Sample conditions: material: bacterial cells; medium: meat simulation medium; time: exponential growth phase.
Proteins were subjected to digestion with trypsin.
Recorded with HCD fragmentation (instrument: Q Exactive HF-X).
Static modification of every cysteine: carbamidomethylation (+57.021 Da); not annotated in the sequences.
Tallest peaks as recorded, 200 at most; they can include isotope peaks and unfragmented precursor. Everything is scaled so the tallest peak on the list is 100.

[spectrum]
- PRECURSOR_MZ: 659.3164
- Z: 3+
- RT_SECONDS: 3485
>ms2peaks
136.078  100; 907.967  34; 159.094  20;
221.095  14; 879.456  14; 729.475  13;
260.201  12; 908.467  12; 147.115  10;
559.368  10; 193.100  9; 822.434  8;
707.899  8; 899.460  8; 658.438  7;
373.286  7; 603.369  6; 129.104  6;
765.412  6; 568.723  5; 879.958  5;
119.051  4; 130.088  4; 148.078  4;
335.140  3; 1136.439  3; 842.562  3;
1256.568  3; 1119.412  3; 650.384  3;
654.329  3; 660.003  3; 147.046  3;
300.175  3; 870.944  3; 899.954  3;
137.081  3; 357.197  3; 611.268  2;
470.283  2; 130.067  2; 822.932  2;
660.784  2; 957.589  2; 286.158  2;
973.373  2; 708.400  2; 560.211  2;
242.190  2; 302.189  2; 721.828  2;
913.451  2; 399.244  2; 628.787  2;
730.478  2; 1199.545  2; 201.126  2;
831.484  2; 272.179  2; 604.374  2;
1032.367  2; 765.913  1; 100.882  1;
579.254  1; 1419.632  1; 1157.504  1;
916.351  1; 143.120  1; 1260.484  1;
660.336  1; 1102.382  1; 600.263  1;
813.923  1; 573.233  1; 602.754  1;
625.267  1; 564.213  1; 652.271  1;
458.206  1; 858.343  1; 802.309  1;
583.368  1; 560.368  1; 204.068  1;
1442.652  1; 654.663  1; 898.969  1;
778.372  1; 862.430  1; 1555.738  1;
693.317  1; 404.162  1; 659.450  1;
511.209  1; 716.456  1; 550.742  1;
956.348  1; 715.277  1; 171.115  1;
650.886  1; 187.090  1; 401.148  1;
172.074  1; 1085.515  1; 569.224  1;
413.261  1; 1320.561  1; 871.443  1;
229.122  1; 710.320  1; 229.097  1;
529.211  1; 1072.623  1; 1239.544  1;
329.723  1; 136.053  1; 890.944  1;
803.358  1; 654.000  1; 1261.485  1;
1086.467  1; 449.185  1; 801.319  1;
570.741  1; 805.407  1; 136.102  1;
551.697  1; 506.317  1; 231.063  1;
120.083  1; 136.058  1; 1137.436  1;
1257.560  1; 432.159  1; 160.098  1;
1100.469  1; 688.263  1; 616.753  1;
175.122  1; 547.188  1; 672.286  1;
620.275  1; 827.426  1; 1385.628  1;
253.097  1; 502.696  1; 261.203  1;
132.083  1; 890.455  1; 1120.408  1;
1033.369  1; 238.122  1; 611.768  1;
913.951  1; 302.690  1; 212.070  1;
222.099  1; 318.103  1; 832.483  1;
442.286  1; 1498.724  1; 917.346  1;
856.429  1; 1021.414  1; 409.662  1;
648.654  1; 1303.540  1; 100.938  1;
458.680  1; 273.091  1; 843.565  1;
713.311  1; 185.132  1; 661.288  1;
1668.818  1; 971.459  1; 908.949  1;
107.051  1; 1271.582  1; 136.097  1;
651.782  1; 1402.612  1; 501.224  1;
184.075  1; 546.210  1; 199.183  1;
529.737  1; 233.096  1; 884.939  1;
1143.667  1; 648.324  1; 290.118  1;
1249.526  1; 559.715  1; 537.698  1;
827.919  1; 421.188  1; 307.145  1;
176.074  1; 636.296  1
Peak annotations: 175.122 (y1), 506.317 (y4), 603.369 (y5), 302.189 (y5²⁺), 716.456 (y6), 831.484 (y7), 862.430 (y15²⁺), 253.097 (b2), 529.211 (b4), 715.277 (b6), 802.309 (b7), 1032.367 (b9), 573.233 (b10²⁺), 1260.484 (b11), 120.083 (Imm-F), 302.690 (y5²⁺ M+1), 604.374 (y5 M+1), 832.483 (y7 M+1), 1033.369 (b9 M+1), 1261.485 (b11 M+1)
Best match: HDFEADSDDLDIPAFLR [good]
Modifications: none; Precursor mass error: +15.9 ppm; Explained intensity: 5%; Bond coverage: 10 of 16; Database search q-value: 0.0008; Protein match: Cell division protein FtsZ (ftsZ, A0A1D2K4K9); Protein positions: 354-370; Observed mass: 1974.927 Da; Stretches of unproven order: H1-D2, F3-E4, A5-D6, A14-L16
Likely also present: YGNNDDRADDIAVWLLK (3+), giving 147.115 (y1), 221.095 (b2), 260.201 (y2), 335.140 (b3), 373.286 (y3), 449.185 (b4), 559.368 (y4), 564.213 (b5), 658.438 (y5), 729.475 (y6), 842.562 (y7), 957.589 (y8), 1021.414 (b9), 1072.623 (y9), 1136.439 (b10), 1249.526 (b11), 1320.561 (b12), 1419.632 (b13)